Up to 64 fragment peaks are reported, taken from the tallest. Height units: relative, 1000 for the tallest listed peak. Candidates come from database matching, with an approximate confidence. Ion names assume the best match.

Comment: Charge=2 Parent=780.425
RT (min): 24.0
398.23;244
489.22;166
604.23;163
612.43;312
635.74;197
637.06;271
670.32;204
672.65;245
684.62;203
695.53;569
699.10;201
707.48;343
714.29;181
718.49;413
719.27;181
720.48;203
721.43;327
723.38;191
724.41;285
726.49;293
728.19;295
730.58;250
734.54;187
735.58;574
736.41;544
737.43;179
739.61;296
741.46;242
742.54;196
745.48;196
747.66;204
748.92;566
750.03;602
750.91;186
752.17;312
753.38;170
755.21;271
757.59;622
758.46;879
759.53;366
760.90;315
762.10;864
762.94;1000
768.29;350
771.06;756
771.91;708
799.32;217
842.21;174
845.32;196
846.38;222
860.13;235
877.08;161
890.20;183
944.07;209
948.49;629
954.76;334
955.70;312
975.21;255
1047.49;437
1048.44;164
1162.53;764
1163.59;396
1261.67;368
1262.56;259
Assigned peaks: {"489.22": "y5", "718.49": "y7", "948.49": "y9", "1047.49": "y10", "1162.53": "y11", "1261.67": "y12", "695.53": "y13++", "398.23": "b4", "612.43": "b6", "1048.44": "y10 M+1", "1163.59": "y11 M+1", "1262.56": "y12 M+1"}
Possible peptides:
1. VAKVDVTEQTGLSGR, near certain
Matched intensity: 22%; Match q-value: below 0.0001; Residues whose order the peaks leave open: V1-A2, T7-E8, Q9-T10, G11-R15

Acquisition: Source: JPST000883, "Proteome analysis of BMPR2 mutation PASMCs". The specimen is from Mus musculus. The study examines how deleting PERK changes the proteome of pulmonary artery smooth muscle cells carrying a BMPR2 mutation under hypoxia. Cells with conditional PERK knockout are compared with PERK-intact cells, all under hypoxia. Conditions of this sample: material: pulmonary artery smooth muscle cells; treatment: hypoxia. Peptides were produced with trypsin as the protease. Tandem mass spectra were obtained on Orbitrap Fusion ETD. MS2 resolution: low (0.5 m/z tolerance).